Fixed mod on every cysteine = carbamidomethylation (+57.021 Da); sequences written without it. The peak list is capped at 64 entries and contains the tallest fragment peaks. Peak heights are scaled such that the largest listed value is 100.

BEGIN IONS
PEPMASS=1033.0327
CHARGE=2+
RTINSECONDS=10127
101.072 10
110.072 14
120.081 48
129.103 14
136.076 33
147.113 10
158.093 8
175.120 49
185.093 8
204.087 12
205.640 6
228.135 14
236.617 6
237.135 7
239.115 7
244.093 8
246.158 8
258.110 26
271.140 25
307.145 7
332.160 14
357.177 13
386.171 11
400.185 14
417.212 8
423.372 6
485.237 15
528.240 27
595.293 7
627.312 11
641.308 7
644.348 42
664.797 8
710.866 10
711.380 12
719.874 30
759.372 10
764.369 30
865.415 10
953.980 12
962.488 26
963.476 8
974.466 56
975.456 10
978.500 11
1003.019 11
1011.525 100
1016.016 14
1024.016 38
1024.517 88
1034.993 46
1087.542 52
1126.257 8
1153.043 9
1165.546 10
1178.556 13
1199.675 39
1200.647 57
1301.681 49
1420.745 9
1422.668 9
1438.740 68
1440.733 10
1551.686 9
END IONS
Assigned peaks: 175.120 y1 +R; 246.158 y2 +A; 644.348 y6; 759.372 y7 +D; 974.466 y9 +SQ; 1087.542 y10 +L; 1200.647 y11 +L; 1301.681 y12 +T; 1438.740 y13 +H; 719.874 y13++; 271.140 b2 +(carb)-VQ; 400.185 b3 +E; 528.240 b4 +Q; 627.312 b5 +V; 764.369 b6 +H; 865.415 b7 +T; 978.500 b8 +L; 158.093 y1-NH3; 1420.745 y13-H2O; 710.866 y13-H2O++; 1024.016 parent-H2O++; 1024.517 parent-NH3++; 228.135 int QV; 237.135 int VH; 239.115 int HT; 244.093 int QD; 258.110 int QE; 357.177 int EQV; 485.237 int QEQV; 101.072 immonium Q; 110.072 immonium H
Rank 1: (carb)-VQEQVHTLLSQDQAQAAR (confident)
Chemical formula: C85H141N29O31; Calculated monoisotopic mass: 2064.0348 Da; Error: +7.8 ppm; Share of listed intensity explained: 60%; Protein: Cytoskeleton-associated protein 4 (CKAP4, Q07065); Taxon: Homo sapiens; Observed mass: 2064.051 Da

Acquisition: The sample comes from Homo sapiens. Conditions of this sample: material: cell line; strain: IGROV1CP. The peptides result from digestion with trypsin. Fragmentation by HCD.